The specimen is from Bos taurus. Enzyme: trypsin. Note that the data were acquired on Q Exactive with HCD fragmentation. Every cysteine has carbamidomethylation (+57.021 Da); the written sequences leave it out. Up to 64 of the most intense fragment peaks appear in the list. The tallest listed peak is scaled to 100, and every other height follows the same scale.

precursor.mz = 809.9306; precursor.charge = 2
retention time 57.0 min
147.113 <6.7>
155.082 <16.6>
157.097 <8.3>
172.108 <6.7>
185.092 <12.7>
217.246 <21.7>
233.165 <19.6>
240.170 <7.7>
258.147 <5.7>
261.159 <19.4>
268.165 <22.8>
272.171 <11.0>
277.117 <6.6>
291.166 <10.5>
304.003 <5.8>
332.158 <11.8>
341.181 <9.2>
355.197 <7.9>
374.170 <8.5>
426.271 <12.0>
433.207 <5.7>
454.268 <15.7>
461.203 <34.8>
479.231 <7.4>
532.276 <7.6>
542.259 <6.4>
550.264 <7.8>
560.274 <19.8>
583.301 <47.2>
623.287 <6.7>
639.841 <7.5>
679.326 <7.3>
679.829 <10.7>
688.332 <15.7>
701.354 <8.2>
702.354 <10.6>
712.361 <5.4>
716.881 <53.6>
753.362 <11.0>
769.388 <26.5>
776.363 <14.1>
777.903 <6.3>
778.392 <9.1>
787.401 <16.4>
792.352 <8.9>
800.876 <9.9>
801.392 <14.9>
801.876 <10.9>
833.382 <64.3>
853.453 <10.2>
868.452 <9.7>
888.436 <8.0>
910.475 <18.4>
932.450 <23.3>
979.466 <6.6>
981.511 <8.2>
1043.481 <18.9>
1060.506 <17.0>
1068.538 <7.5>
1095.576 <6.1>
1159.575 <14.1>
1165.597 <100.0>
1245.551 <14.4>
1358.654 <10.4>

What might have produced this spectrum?
VSPGLPSAGPENGALPR
Confidence: high
Not ruled out: none found

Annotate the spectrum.
1165.597 = y12+, 716.881 = y15++, 583.301 = y12++, 268.165 = PGL internal, 910.475 = y9+, 454.268 = b5+, 426.271 = a5+, 272.171 = y2+, 853.453 = y8+, 341.181 = b4+, 981.511 = y10+, 355.197 = SPGL internal, 1068.538 = y11+, 639.841 = y13++
Probably mixed in: SPFEVQVGPEAGM(+15.99)QK (2+), giving 147.113 = y1+, 185.092 = b2+, 332.158 = b3+, 461.203 = b4+, 479.231 = y4+, 550.264 = y5+, 560.274 = b5+, 688.332 = b6+, 776.363 = y7+, 787.401 = b7+, 833.382 = y8+, 932.450 = y9+, 1060.506 = y10+, 1159.575 = y11+